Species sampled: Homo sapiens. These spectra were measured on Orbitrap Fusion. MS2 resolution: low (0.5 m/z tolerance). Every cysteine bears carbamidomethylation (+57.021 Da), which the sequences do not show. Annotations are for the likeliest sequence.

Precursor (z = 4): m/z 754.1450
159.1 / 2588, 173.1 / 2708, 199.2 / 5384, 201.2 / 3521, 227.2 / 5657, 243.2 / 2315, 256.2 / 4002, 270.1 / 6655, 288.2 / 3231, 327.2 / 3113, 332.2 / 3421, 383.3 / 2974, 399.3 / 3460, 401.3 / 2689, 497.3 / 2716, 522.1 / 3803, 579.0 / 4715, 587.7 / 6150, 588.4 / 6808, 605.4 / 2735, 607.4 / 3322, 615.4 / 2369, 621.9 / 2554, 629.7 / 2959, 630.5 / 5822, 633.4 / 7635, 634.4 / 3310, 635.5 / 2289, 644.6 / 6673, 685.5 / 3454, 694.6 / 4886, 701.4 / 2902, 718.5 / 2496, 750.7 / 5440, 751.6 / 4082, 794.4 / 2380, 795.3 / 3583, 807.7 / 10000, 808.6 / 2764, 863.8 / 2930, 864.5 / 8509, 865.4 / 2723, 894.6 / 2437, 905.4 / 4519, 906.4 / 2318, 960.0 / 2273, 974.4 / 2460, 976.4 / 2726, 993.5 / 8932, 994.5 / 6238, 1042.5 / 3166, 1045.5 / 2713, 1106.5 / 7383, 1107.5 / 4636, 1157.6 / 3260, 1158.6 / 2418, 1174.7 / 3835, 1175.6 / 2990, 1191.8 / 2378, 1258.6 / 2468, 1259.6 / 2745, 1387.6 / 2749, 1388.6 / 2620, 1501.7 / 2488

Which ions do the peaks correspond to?
256.2	y2
327.2	y3
905.4	y8
1042.5	y9
1157.6	y10
1258.6	y11
629.7	y11^2
1387.6	y12
694.6	y12^2
750.7	y13^2
807.7	y14^2
863.8	y15^2
794.4	y21^3
960.0	y25^3
383.3	b3
633.4	b5
1174.7	b10
587.7	b10^2
644.6	b11^2
701.4	b12^2
615.4	b5-H2O
605.4	a5
1259.6	y22^2 or a11
634.4	b5 isotope
906.4	y8 isotope
1158.6	y10 isotope
1175.6	b10 isotope
1388.6	y12 isotope

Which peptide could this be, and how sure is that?
1. K[+8.0142]FVIHPESNNLIIIETDHNAYTEATK[+8.0142] (99%)

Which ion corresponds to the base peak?
The signal at m/z 807.7 is annotated y14^2: the last 14 residues (IIETDHNAYTEATK), charge 2+.